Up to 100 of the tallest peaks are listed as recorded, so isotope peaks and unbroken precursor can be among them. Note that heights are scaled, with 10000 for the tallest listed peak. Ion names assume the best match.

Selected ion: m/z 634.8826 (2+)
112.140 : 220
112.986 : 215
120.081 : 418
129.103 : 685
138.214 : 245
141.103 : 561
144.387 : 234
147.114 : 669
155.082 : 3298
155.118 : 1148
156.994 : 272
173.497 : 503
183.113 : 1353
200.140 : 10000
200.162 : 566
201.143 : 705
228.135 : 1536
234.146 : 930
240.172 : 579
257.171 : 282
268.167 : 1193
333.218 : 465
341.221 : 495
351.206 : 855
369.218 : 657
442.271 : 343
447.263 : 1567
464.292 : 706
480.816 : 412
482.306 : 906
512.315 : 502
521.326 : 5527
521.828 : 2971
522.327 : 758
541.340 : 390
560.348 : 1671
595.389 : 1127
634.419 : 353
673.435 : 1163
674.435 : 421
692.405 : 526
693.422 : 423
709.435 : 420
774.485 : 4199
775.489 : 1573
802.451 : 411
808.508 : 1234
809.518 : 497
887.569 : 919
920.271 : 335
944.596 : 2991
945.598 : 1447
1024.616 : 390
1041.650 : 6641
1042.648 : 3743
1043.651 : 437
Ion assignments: 147.114 = y1, 234.146 = y2, 333.218 = y3, 447.263 = y4, 560.348 = y5, 673.435 = y6, 774.485 = y7, 887.569 = y8, 944.596 = y9, 1041.650 = y10, 521.326 = y10++, 228.135 = b2, 709.435 = b7, 129.103 = y1-H2O, 1024.616 = y10-NH3, 692.405 = b7-NH3, 200.140 = a2, 155.082 = internal-PG, 268.167 = internal-IPG, 341.221 = internal-LLN, 369.218 = internal-PGIT, 442.271 = internal-TLLN, 482.306 = internal-PGITL, 595.389 = internal-PGITLL, 201.143 = a2 isotope, 521.828 = y10++ isotope, 522.327 = y10++ 2nd isotope, 674.435 = y6 isotope, 775.489 = y7 isotope, 945.598 = y9 isotope, 1042.648 = y10 isotope, 1043.651 = y10 2nd isotope
Putative peptide: NIPGITLLNVSK, 0.99
Theoretical neutral mass: 1267.7500 Da
Intensity explained: 83%
Observed mass: 1267.751 Da

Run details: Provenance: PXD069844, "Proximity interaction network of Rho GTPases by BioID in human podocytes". The specimen is from Homo sapiens. Sample details: material: immortalized podocytes, streptavidin pulldown. Digest: trypsin. Source instrument: Orbitrap Fusion.